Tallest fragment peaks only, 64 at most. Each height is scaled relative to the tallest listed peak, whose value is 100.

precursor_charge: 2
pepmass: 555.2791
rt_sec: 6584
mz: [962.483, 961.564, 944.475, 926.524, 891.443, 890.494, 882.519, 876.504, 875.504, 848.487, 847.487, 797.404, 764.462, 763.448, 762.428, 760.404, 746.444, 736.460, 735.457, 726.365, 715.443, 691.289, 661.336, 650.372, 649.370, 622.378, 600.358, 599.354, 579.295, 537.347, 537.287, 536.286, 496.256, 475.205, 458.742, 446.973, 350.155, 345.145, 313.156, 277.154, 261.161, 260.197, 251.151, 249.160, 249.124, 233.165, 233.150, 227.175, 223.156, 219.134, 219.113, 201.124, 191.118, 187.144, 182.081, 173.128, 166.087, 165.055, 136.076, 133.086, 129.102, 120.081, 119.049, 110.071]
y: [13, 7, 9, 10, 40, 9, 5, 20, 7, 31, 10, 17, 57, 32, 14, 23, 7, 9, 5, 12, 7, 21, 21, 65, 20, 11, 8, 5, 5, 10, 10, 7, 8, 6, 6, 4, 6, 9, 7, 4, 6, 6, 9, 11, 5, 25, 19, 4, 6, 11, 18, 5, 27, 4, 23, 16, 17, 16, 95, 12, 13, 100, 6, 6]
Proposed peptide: FAMVKGYFF 99%
Modified residues: none
Calculated monoisotopic mass: 1108.5416 Da
Precursor mass error: +1.9 ppm
Cleavages seen: 6 of 8
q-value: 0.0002
Species: Homo sapiens
Precursor neutral mass: 1108.544 Da
Peaks accounted for: 120.081: Imm-F, 136.076: Imm-Y, 166.087: y1, 191.118: a2, 219.113: b2, 313.156: y2, 350.155: b3, 496.256: internal KGYF, 661.336: y5, 760.404: y6, 797.404: b7, 891.443: y7, 944.475: b8, 962.483: y8

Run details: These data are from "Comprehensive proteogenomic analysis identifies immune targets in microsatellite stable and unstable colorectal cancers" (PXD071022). This sample is of Homo sapiens origin. The peptides under study were measured in the absence of a protease digestion step. These spectra were measured on Orbitrap Ascend.